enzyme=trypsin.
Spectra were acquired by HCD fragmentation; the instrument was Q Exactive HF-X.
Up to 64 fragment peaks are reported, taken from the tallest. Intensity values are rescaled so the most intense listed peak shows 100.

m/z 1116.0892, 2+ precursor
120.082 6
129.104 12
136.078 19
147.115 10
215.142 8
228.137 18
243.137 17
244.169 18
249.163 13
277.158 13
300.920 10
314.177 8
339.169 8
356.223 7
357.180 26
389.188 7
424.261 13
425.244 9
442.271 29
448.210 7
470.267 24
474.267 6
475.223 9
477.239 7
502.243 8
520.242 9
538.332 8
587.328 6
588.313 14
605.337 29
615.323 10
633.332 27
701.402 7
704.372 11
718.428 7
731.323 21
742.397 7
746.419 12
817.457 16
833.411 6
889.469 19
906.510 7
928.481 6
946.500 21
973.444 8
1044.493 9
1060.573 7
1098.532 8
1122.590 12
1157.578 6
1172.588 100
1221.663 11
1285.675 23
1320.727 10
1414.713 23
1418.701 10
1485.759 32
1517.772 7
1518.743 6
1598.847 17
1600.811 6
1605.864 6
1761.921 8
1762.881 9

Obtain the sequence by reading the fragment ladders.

The 2+ precursor at m/z 1116.0892 corresponds to a neutral mass of 2230.164 Da.

Stepping through the y ions from the C-terminus, beginning from water plus a proton (19.018):
y1 147.115: +128.097 = K
y2 244.169: +97.054 = P
y4 442.271: +198.102 = a gap, perhaps P + T
y5 605.337: +163.066 = Y
y6 742.397: +137.060 = H
y7 889.469: +147.072 = F
y(n) 1172.588: +283.119 = a gap, perhaps P + W
y(n) 1285.675: +113.087 = L/I
y(n) 1414.713: +129.038 = E
y(n) 1485.759: +71.046 = A
y(n) 1598.847: +113.088 = L/I
y(n) 1761.921: +163.074 = Y
Subtract the last y ion from the whole peptide (MH+): 469.25 = unidentified residues

b ladder (N-terminus first), start = proton (1.007):
b(n) 228.137: +227.130 = a gap, perhaps A + R, or L/I + N, or Q + V
b(n) 357.180: +129.043 = E
b(n) 470.267: +113.087 = L/I
b(n) 633.332: +163.065 = Y
b(n) 746.419: +113.087 = L/I
b(n) 817.457: +71.038 = A
b(n) 946.500: +129.043 = E

Result: <gap 227.130>ELYLAEL<gap 283.119>FHY<gap 198.102>PK, incomplete where a mass is shown. Any L could be I.

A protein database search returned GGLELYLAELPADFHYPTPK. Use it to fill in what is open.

227.130 = GGL (calculated 227.127)
283.119 = PAD (calculated 283.117)
198.102 = PT (calculated 198.100)
The peptide's calculated mass is 2230.131 Da.

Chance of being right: 99%
Fragment assignments: 147.115 -> y1; 244.169 -> y2; 442.271 -> y4; 605.337 -> y5; 742.397 -> y6; 889.469 -> y7; 1172.588 -> y10; 1285.675 -> y11; 1414.713 -> y12; 1485.759 -> y13; 1598.847 -> y14; 1761.921 -> y15; 228.137 -> b3; 357.180 -> b4; 470.267 -> b5; 633.332 -> b6; 746.419 -> b7; 817.457 -> b8; 946.500 -> b9; 129.104 -> y1-H2O; 424.261 -> y4-H2O; 425.244 -> y4-NH3; 587.328 -> y5-H2O; 588.313 -> y5-NH3; 339.169 -> b4-H2O; 615.323 -> b6-H2O; 928.481 -> b9-H2O; 718.428 -> a7; 215.142 -> internal-LE-CO; 243.137 -> internal-LE; 249.163 -> internal-LY-CO; 277.158 -> internal-LY; 314.177 -> internal-LAE; 356.223 -> internal-LEL; 477.239 -> internal-YLAE; 731.323 -> internal-PADFHY; 120.082 -> imm. F; 136.078 -> imm. Y